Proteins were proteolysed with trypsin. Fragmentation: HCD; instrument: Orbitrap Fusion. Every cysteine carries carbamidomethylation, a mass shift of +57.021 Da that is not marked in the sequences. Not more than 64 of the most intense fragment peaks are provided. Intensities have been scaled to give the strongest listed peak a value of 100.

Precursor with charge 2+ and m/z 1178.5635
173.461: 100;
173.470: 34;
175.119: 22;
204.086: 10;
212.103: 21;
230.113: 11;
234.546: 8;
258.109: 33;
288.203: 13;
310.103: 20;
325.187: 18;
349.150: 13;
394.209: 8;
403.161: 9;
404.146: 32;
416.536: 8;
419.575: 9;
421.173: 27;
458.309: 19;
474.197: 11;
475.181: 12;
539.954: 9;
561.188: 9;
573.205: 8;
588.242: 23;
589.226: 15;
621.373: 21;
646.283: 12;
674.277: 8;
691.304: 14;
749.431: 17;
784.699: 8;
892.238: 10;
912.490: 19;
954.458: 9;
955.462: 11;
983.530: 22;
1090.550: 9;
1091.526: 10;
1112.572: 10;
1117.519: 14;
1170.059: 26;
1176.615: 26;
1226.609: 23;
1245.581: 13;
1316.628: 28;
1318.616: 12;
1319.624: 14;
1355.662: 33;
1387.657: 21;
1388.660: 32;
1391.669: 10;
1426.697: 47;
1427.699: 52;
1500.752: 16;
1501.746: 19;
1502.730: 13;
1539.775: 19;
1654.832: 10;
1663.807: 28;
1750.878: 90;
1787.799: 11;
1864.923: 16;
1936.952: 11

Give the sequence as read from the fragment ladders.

Given a precursor m/z of 1178.5635 and a charge of 2+, the neutral mass equals 2355.112 Da.

y-ion series, C-terminus onward, starting at 19.018 (water plus a proton):
y1 175.119: +156.101 = R
y2 288.203: +113.084 = L/I
y4 458.309: +170.106 = tentatively A + V, or G + L/I, order unknown
y5 621.373: +163.064 = Y
y6 749.431: +128.058 = Q
y7 912.490: +163.059 = Y
y8 983.530: +71.040 = A
y9 1112.572: +129.042 = E
y10 1226.609: +114.037 = N
y11 1355.662: +129.053 = E
y12 1426.697: +71.035 = A
y13 1539.775: +113.078 = L/I
y15 1750.878: +211.103 = tentatively N + P, order unknown
y16 1864.923: +114.045 = N
Spacing between the final y ion and MH+: 491.20 = an unread stretch

b fragments, read from the N-terminus, starting with one proton (1.007):
b2 258.109: +257.102 = tentatively A + W, or C(+57.02) + P, or E + Q, order unknown
b3 421.173: +163.064 = Y

From b 421.173, y 1864.923 and the neutral mass: 71.03 = A

From these steps alone: <257.102>YAN<211.103>LAENEAYQY<170.106>LR. L = Leu or Ile.

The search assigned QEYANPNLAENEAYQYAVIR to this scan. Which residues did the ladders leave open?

QE accounts for the 257.102 gap (calc. 257.101).
PN accounts for the 211.103 gap (calc. 211.096).
AV accounts for the 170.106 gap (calc. 170.106).
Total: 2355.113 Da calculated, 2355.112 Da from the precursor.

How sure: very high, 99%
Peak labels:
175.119 → y1
212.103 → int. NP
230.113 → a2
258.109 → b2
288.203 → y2
325.187 → int. PNL
349.150 → int. YAN
403.161 → b3-H2O
404.146 → b3-NH3
421.173 → b3
458.309 → y4
474.197 → b4-H2O
475.181 → b4-NH3
588.242 → b5-H2O
589.226 → b5-NH3
621.373 → y5
749.431 → y6
912.490 → y7
983.530 → y8
1112.572 → y9
1170.059 → p-NH3(2+)
1226.609 → y10
1355.662 → y11
1426.697 → y12
1427.699 → y12+i
1539.775 → y13
1750.878 → y15
1864.923 → y16
Likely co-fragmented peptide: YDANNIYLAAQYTQTYNATR/2 at m/z 1177.56, with b6 691.304, y10 1245.581, y11 1316.628, y12 1387.657, y13 1500.752, y14 1663.807